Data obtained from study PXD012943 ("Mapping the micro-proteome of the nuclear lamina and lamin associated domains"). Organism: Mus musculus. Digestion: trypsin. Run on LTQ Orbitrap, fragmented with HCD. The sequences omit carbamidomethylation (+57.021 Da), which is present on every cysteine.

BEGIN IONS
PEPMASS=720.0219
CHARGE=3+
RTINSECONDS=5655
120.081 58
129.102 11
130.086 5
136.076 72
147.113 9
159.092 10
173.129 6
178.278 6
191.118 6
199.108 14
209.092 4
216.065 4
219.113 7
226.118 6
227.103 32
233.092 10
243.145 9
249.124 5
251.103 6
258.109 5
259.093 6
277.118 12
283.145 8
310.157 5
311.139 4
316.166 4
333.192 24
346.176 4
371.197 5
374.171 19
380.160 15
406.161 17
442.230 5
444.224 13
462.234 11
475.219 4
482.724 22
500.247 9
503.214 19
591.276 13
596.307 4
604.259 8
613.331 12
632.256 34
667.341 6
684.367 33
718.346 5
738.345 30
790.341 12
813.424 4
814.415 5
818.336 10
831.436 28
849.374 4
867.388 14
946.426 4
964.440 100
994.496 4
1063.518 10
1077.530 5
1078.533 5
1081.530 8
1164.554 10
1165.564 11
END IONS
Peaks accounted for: 147.113 y1; 333.192 y2; 462.234 y3; 591.276 y4; 738.345 y5; 867.388 y6; 964.440 y7; 482.724 y7++; 1077.530 y8; 1164.554 y9; 243.145 b2; 500.247 b4; 613.331 b5; 684.367 b6; 831.436 b7; 994.496 b8; 1081.530 b9; 129.102 y1-H2O; 130.086 y1-NH3; 316.166 y2-NH3; 444.224 y3-H2O; 849.374 y6-H2O; 946.426 y7-H2O; 226.118 b2-NH3; 596.307 b5-NH3; 667.341 b6-NH3; 813.424 b7-H2O; 814.415 b7-NH3; 1063.518 b9-H2O; 191.118 internal-AF-CO; 199.108 internal-PE-CO; 209.092 internal-PE-H2O; 219.113 internal-AF; 227.103 internal-PE; 233.092 internal-YS-H2O; 249.124 internal-EF-CO; 251.103 internal-YS; 258.109 internal-QE; 259.093 internal-EE; 277.118 internal-EF; 283.145 internal-FY-CO; 311.139 internal-FY; 374.171 internal-PEF; 406.161 internal-EFE; 442.230 internal-QEIA; 503.214 internal-PEFE; 632.256 internal-PEFEE; 818.336 internal-PEFEEW; 120.081 imm F; 136.076 imm Y; 159.092 imm W; 1078.533 y8 isotope; 1165.564 y9 isotope
Possible peptides:
- NKQEIAFYSLPEFEEWK - very high, 99%
Theoretical neutral mass: 2157.0419 Da
Precursor mass error: +0.9 ppm
Share of listed intensity explained: 91%
Protein: DNA topoisomerase 2-alpha (Top2a, Q01320)
Position in protein: 582-598
Organism: Mus musculus
Observed mass: 2157.044 Da